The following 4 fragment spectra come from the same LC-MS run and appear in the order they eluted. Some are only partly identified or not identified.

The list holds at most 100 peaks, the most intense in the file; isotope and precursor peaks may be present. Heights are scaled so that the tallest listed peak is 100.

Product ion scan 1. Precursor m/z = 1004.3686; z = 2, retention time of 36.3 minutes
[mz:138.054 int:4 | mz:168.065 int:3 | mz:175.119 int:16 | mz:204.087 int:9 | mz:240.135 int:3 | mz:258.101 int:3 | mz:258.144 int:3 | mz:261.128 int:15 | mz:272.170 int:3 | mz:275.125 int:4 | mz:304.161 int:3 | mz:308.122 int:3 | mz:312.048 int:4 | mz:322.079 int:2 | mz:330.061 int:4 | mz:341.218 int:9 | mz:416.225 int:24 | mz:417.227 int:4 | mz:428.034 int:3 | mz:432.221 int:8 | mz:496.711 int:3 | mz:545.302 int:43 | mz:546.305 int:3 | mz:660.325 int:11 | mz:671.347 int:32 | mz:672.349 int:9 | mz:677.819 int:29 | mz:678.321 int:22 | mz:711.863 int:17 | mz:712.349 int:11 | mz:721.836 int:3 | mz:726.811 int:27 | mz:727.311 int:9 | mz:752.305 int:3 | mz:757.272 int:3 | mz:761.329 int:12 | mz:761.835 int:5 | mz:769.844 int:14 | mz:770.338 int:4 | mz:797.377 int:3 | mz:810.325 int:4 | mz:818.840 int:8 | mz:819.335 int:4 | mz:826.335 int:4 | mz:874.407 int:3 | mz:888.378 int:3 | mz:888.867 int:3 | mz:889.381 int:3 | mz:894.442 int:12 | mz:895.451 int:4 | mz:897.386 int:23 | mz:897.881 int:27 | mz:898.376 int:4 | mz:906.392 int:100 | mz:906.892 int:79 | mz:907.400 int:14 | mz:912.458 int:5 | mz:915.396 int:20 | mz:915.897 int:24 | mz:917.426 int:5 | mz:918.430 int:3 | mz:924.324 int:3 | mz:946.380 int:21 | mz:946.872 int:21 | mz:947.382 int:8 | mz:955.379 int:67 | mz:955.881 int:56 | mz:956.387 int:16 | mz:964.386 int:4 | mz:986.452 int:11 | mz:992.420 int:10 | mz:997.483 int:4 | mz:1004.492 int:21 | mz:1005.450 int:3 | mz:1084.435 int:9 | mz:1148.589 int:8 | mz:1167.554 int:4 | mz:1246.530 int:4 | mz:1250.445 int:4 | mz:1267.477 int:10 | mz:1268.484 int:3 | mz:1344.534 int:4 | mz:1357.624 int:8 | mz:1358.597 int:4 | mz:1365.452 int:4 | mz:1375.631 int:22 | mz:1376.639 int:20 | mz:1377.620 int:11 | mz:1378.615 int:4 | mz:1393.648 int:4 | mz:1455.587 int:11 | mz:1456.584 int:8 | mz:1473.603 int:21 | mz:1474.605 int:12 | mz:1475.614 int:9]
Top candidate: GTDDS[Phospho]PRDS[Phospho]QEDLQER [99%]
PTMs: phosphorylation on S5 and phosphorylation on S9
Mass error: -1.5 ppm
Bonds covered: 8 of 15
Identified fragments: 955.38 parent-H3PO4^2 | 955.88 parent-H3PO4^2 13C | 545.30 y4 | 677.82 y11-H3PO4^2 | 726.81 y11^2 | 678.32 y11-H3PO4^2 13C | 175.12 y1 | 956.39 parent-H3PO4^2 13C2 | 761.33 y12-H3PO4^2 | 986.45 y8-H3PO4 | 660.33 y5 | 1084.44 y8 | 727.31 y11^2 13C | 818.84 y13-H3PO4^2 | 432.22 y3 | 761.84 y12-H3PO4^2 13C | 917.43 y7 | 826.34 b8-H3PO4 | 819.34 y13-H3PO4^2 13C | 1365.45 b12-H3PO4 | 1250.45 b11-H3PO4 | 304.16 y2 | 924.32 b8 | 918.43 y7 13C | 546.31 y4 13C

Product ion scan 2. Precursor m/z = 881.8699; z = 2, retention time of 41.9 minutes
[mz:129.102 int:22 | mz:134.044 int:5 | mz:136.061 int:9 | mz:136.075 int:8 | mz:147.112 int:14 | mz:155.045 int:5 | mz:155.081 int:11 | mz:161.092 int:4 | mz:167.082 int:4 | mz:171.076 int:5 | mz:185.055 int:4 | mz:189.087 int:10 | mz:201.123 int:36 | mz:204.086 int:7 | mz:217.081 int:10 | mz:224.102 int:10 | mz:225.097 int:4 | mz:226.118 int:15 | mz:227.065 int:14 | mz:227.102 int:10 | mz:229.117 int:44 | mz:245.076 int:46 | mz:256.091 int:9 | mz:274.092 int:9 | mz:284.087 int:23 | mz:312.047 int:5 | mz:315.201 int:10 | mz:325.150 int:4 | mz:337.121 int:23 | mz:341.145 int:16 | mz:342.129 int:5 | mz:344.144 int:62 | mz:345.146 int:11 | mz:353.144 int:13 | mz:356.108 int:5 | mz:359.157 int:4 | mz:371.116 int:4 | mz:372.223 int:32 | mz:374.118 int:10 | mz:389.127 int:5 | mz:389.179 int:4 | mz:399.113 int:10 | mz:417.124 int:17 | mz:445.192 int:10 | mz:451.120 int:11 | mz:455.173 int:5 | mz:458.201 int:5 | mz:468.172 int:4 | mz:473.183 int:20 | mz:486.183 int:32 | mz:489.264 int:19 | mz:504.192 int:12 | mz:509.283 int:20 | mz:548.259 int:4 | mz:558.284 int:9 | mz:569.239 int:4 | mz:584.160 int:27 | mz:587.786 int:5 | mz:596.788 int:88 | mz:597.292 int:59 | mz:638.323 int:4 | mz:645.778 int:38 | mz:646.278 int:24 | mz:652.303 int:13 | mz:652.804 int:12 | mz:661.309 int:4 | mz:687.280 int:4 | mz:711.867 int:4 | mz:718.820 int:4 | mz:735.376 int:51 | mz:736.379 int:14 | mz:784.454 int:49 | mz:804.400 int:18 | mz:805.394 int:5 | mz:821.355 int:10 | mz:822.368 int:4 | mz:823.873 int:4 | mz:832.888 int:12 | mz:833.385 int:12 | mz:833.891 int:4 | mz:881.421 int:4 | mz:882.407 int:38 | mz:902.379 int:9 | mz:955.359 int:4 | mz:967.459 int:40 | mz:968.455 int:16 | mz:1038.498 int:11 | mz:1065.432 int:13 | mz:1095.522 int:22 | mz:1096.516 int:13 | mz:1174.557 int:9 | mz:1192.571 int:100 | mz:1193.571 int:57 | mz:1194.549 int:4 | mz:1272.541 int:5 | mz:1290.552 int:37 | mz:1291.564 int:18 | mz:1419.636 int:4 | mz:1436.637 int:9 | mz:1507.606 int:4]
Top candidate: VEDEPGAYS[Phospho]PEHGPAK [99%]
PTMs: phosphorylation on S9
Mass error: +0.3 ppm
Bonds covered: 11 of 15
Identified fragments: 1192.57 y12-H3PO4 | 596.79 y12-H3PO4^2 | 344.14 b3 | 597.29 y12-H3PO4^2 13C | 1193.57 y12-H3PO4 13C | 735.38 y7 | 245.08 int(ED) | 229.12 b2 | 967.46 y9-H3PO4 | 645.78 y12^2 | 1290.55 y12 | 201.12 a2 | 372.22 y4 | 646.28 y12^2 13C | 129.10 y1-H2O | 1095.52 y11-H3PO4 | 473.18 b4 | 509.28 y5 | 804.40 y8-H3PO4 | 1291.56 y12 13C | 968.46 y9-H3PO4 13C | 226.12 int(PGA) | 227.07 int(ED-H2O) | 147.11 y1 | 736.38 y7 13C | 1096.52 y11-H3PO4 13C | 1065.43 y9 | 155.08 int(PG) | 345.15 b3 13C | 1038.50 y10-H3PO4 | 315.20 y3 | 445.19 a4 | 374.12 int(EDE) | 217.08 int(ED-CO) | 227.10 int(EP) | 902.38 y8 | 1436.64 y14-H3PO4 | 136.08 Y immonium | 455.17 b4-H2O | 342.13 int(DEP) | 356.11 int(EDE-H2O) | 1272.54 y12-H2O | 548.26 y11-H3PO4^2 | 661.31 y13-H3PO4^2 | 389.18 int(PGAY) | 638.32 y6 | 718.82 y14-H3PO4^2

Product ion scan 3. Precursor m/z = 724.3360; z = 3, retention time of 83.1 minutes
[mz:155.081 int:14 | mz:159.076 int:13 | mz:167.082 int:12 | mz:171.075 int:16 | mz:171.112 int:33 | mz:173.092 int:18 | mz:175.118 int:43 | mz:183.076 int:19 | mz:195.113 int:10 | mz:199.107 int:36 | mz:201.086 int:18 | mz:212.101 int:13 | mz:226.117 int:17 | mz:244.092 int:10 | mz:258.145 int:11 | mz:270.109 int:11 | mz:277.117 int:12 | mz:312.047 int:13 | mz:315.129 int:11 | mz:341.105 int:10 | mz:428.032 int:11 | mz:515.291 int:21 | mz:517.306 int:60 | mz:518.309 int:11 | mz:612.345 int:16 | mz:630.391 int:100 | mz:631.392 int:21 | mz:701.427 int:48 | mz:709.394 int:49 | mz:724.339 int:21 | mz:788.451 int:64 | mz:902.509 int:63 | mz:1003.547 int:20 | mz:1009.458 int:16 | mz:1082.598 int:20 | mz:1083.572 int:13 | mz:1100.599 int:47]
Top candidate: TGSS[Phospho]PNSVSSSPTNSAITQLR [40%]; alternatively TGSSPNSVSSS[Phospho]PTNSAITQLR [20%]; alternatively TGS[Phospho]SPNSVSSSPTNSAITQLR [10%]; alternatively TGSSPNSVS[Phospho]SSPTNSAITQLR [10%]; alternatively something else [20%]
The site of the modification is ambiguous.
Identified fragments (first sequence): 630.39 y5 | 788.45 y7 | 902.51 y8 | 517.31 y4 | 701.43 y6 | 1100.60 y10 | 175.12 y1 | 199.11 int(PT) | 171.11 int(PT-CO) | 631.39 y5 13C | 1003.55 y9 | 1082.60 y10-H2O | 212.10 int(PN) | 159.08 b2 | 1083.57 y10-NH3 | 315.13 b4-H3PO4 | 518.31 y4 13C

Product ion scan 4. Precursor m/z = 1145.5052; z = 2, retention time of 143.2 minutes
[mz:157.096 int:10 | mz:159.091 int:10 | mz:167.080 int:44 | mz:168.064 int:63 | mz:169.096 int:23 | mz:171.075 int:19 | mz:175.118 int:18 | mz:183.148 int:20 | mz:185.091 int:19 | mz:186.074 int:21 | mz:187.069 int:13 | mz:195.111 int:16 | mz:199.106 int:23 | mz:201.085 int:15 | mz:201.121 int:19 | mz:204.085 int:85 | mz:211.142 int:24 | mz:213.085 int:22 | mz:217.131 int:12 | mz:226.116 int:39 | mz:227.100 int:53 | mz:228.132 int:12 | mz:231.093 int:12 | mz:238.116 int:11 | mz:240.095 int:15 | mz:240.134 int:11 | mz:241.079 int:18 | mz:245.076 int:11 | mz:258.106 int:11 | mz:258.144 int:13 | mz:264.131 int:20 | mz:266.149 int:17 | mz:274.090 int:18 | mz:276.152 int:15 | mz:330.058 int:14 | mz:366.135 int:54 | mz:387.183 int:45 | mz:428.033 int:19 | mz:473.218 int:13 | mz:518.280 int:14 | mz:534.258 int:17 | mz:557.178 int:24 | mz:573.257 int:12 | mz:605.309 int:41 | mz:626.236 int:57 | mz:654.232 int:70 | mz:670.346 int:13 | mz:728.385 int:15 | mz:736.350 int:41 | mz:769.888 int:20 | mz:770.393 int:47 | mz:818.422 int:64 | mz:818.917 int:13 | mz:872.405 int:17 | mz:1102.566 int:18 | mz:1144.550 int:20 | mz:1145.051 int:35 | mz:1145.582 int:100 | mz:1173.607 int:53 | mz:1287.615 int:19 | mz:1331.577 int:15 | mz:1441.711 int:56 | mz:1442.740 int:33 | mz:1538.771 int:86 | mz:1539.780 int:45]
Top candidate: [Gln->pyro-Glu]-QMNMS[Phospho]PPPGNAGPVIMSIEEK [45%]; alternatively [Gln->pyro-Glu]-QMNMS[Phospho]PPPGNAGPVIMSLEEK [45%]
Leucine and isoleucine cannot be told apart here.
Identified fragments (first sequence): 1538.77 y15 | 654.23 b6-H3PO4 | 818.42 y16^2 | 1441.71 y14 | 1173.61 y11 | 1539.78 y15 13C | 387.18 y3-H2O | 605.31 y5 | 736.35 y6 | 226.12 int(AGP) | 557.18 b5-H3PO4 | 769.89 y15^2 | 1102.57 y10 | 534.26 int(PPPGNA) | 276.15 y2 | 518.28 y4 | 258.14 y2-H2O | 818.92 y16^2 13C

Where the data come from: Organisms in this study: Macaca mulatta and Rattus norvegicus. Recorded for this sample: material: dorsolateral prefrontal cortex; time: 7 years of age; age group: young; extract: heat-stable fraction, TiO2 phosphopeptide enrichment. Peptides were generated by digestion with trypsin. The instrument used was Q Exactive.